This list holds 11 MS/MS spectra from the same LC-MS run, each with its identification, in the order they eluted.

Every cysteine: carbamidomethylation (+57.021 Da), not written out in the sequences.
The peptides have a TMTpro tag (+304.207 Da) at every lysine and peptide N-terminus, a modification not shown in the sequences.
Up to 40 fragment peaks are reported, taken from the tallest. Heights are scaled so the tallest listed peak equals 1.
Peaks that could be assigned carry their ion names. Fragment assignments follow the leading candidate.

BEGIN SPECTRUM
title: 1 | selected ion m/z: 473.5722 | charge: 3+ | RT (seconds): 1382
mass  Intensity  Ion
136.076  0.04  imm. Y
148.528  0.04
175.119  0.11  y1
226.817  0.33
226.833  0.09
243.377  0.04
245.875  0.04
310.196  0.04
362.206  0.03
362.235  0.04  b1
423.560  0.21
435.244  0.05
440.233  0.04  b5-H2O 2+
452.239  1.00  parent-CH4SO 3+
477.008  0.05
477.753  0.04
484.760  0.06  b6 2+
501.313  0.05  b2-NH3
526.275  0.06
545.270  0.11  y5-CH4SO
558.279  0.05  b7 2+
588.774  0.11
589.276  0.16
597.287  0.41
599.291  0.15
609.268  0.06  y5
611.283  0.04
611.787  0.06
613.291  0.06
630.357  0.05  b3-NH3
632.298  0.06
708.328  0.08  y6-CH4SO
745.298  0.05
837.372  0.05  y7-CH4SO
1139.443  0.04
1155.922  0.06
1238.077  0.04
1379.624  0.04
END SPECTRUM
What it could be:
  GREYSAM(ox)ER	90%
Theoretical neutral mass: 1417.6945 Da; Mass error: +0.2 ppm; Order not fixed by the main ion series: R2-Y4, S5-A6

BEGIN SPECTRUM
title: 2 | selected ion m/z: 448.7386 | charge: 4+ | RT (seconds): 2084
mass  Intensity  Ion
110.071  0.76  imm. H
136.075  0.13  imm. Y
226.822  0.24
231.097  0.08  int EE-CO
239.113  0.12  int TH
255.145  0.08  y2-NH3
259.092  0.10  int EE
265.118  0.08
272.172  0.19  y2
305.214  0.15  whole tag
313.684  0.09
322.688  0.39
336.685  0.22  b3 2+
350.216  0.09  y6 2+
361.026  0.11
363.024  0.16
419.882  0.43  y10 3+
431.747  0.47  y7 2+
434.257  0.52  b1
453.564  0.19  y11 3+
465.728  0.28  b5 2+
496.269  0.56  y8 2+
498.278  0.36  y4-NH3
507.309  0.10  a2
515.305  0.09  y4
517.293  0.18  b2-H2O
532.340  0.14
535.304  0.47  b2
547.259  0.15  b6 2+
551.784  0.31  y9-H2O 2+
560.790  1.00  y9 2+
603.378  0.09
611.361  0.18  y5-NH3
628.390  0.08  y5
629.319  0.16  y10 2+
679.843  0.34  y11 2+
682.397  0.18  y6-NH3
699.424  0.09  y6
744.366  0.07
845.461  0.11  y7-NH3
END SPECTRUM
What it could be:
  ETHEEYALSRPR	99%
Theoretical neutral mass: 1790.9236 Da; Mass error: +0.9 ppm; Order not fixed by the main ion series: S9-R10, P11-R12

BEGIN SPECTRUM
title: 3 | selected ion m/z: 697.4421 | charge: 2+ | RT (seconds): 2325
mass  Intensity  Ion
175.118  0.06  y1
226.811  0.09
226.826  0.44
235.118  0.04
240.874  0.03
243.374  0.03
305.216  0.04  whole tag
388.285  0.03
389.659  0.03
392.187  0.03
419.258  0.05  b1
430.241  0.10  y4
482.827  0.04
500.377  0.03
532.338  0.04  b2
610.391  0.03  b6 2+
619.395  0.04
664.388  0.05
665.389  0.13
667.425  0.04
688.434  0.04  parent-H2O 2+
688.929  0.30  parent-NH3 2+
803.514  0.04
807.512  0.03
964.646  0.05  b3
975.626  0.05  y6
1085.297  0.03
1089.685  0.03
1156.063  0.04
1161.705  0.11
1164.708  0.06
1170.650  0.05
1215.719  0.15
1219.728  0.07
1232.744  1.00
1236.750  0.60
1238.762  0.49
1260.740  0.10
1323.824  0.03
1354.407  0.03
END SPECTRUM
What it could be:
  NLKPSAR	85%
Theoretical neutral mass: 1392.8698 Da; Mass error: -0.1 ppm; Order not fixed by the main ion series: P4-A6

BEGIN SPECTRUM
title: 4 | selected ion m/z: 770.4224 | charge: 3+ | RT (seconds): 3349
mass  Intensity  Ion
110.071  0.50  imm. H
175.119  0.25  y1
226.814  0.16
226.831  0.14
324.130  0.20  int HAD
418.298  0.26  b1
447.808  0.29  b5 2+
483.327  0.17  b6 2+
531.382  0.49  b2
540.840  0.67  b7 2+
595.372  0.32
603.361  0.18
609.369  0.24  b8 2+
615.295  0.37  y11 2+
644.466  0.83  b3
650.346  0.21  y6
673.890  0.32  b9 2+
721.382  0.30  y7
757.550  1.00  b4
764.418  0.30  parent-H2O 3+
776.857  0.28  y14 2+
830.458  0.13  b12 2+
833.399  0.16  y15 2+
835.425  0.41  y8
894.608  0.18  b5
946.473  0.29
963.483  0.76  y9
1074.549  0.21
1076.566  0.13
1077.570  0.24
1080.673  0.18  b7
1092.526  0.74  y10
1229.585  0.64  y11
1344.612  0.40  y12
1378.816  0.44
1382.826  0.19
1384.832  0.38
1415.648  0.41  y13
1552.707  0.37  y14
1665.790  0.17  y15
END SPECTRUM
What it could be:
  ILILHADHEQNASTSTVR	99%
Theoretical neutral mass: 2308.2460 Da; Mass error: -0.3 ppm; Order not fixed by the main ion series: S13-V17

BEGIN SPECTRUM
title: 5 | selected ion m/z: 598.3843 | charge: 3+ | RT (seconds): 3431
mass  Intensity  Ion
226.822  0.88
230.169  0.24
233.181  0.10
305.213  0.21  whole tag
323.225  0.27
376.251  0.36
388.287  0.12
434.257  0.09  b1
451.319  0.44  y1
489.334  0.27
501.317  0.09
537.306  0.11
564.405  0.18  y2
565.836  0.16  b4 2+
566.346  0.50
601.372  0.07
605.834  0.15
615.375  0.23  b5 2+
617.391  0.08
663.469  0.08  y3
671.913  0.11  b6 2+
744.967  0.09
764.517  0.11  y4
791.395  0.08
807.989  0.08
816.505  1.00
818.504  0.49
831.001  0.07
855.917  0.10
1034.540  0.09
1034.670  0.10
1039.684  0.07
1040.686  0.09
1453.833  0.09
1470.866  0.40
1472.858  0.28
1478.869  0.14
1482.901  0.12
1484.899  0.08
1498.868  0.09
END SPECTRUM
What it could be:
  EKYTVLK	99%
Theoretical neutral mass: 1792.1280 Da; Mass error: +1.7 ppm; Order not fixed by the main ion series: K2-Y3

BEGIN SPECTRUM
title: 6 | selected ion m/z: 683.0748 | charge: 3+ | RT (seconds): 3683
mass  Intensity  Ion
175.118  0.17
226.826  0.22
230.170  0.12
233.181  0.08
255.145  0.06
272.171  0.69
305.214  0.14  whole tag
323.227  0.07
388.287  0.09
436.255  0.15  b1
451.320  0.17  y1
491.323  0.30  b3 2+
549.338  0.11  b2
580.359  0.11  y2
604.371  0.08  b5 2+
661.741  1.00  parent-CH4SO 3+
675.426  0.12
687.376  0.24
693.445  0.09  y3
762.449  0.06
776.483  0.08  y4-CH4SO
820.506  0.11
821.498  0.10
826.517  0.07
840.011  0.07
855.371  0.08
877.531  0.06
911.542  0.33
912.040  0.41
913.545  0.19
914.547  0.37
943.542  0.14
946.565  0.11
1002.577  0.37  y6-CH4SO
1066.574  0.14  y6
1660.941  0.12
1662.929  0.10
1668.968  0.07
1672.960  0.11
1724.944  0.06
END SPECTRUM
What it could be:
  MLKPEM(ox)IEK	99%
Theoretical neutral mass: 2046.2039 Da; Mass error: -0.6 ppm; Order not fixed by the main ion series: P4-E5

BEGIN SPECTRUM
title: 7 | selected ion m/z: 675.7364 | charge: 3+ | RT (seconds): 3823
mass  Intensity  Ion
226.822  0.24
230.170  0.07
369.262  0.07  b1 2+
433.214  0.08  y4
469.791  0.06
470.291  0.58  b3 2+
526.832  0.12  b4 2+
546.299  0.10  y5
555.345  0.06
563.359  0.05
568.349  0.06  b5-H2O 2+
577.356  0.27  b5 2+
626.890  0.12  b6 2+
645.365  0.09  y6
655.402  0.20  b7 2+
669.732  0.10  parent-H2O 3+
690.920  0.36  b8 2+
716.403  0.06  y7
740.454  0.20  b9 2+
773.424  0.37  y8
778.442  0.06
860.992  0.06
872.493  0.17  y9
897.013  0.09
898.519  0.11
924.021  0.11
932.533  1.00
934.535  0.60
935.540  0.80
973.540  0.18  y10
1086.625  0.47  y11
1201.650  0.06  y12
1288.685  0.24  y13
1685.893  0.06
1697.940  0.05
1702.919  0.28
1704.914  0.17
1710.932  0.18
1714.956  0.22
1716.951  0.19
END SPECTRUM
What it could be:
  KSDLTVGAVLSGNR	99%
Theoretical neutral mass: 2024.1875 Da; Mass error: -0.1 ppm; Order not fixed by the main ion series: S11-R14

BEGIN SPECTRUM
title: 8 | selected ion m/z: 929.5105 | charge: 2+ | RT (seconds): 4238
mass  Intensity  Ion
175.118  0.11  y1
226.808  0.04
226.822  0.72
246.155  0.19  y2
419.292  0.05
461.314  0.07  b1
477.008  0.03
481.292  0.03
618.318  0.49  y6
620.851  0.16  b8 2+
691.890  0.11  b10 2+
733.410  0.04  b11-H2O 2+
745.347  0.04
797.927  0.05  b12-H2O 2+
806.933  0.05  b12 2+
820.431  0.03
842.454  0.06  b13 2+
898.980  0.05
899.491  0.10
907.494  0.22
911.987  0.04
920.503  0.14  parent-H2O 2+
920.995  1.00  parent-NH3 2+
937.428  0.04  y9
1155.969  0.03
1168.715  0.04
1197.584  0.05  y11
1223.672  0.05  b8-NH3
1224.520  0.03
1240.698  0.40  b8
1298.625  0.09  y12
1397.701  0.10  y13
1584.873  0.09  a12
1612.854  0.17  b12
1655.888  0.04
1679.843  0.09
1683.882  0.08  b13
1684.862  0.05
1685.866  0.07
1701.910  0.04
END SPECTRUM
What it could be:
  RVTFLGFDAATEAR	99%
Theoretical neutral mass: 1857.0069 Da; Mass error: -0.3 ppm; Order not fixed by the main ion series: F4-L5, G6-D8, T11-E12

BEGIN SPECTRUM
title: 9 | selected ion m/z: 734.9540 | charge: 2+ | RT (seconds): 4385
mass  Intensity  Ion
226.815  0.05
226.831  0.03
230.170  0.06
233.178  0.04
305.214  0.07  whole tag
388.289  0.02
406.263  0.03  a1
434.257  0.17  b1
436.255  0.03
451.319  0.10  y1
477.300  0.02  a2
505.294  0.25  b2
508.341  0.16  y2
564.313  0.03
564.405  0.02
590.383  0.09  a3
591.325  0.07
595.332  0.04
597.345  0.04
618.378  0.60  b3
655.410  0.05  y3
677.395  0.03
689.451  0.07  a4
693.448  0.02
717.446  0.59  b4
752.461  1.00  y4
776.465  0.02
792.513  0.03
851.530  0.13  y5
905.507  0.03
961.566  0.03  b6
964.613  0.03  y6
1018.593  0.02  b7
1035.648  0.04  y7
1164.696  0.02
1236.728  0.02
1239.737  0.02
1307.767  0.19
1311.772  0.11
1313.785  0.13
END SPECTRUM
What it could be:
  EALVPFGK	99%
Theoretical neutral mass: 1467.8946 Da; Mass error: -0.8 ppm; Order not fixed by the main ion series: none

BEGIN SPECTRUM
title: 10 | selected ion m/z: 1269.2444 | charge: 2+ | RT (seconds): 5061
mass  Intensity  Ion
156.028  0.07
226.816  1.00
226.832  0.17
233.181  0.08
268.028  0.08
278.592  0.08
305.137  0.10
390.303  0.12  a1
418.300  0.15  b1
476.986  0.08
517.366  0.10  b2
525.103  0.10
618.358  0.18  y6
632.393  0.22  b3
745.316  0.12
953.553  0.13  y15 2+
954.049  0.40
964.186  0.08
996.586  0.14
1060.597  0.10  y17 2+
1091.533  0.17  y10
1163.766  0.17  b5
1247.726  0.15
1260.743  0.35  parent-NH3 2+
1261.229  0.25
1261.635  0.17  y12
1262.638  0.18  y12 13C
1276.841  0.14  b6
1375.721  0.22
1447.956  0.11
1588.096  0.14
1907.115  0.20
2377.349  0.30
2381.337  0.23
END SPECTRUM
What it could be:
  LVDKVIGITNEEAISTAR	90%
Theoretical neutral mass: 2536.4721 Da; Mass error: +0.8 ppm; Order not fixed by the main ion series: K4-V5, G7-I8, T9-E12, A13-R18

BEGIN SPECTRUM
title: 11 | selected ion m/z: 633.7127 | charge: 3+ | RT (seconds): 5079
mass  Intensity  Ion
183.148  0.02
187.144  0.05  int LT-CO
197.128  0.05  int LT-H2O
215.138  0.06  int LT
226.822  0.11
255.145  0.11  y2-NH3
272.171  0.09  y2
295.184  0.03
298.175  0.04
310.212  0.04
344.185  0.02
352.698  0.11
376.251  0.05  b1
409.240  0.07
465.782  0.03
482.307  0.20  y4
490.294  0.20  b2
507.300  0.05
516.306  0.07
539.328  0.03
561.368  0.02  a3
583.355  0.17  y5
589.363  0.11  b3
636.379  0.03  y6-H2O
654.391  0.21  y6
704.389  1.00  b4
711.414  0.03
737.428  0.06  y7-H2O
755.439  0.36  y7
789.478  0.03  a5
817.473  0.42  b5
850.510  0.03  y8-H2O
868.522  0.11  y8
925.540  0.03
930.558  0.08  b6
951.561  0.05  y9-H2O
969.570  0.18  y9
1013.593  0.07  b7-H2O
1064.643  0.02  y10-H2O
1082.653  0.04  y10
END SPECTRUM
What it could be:
  ANVDILTLTATPIPR	99%
Theoretical neutral mass: 1898.1162 Da; Mass error: +0.1 ppm; Order not fixed by the main ion series: P12-I13, P14-R15

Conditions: Proteins were digested with trypsin. Analysis was carried out on Orbitrap Fusion Lumos.